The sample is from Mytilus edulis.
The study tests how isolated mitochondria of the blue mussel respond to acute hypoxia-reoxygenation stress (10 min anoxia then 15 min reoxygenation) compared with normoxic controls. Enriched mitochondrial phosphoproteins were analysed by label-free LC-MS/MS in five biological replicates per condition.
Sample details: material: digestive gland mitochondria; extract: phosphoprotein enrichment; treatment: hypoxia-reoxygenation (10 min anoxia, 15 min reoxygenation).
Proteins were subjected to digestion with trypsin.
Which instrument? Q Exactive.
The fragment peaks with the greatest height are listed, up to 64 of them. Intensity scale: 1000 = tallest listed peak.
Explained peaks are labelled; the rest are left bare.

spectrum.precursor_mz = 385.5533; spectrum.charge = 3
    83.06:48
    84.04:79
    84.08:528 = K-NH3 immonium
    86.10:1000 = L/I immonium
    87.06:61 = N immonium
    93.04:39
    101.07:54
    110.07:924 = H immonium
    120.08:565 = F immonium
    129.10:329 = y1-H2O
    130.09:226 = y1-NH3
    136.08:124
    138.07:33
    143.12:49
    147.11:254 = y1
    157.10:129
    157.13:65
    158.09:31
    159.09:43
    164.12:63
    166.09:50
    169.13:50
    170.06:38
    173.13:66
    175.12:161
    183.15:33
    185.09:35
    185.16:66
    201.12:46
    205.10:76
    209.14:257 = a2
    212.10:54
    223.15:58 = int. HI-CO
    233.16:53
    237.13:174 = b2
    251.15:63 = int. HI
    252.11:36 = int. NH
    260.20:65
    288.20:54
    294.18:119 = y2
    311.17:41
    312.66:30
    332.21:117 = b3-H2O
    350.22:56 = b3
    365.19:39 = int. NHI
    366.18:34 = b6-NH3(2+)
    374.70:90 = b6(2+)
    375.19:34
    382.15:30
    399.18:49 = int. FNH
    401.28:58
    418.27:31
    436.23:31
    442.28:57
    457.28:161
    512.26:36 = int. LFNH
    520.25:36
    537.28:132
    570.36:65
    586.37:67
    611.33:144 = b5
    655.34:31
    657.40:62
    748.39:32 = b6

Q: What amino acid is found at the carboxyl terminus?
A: Lysine (K).

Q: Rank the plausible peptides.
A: HVLFNHIFK (0.99)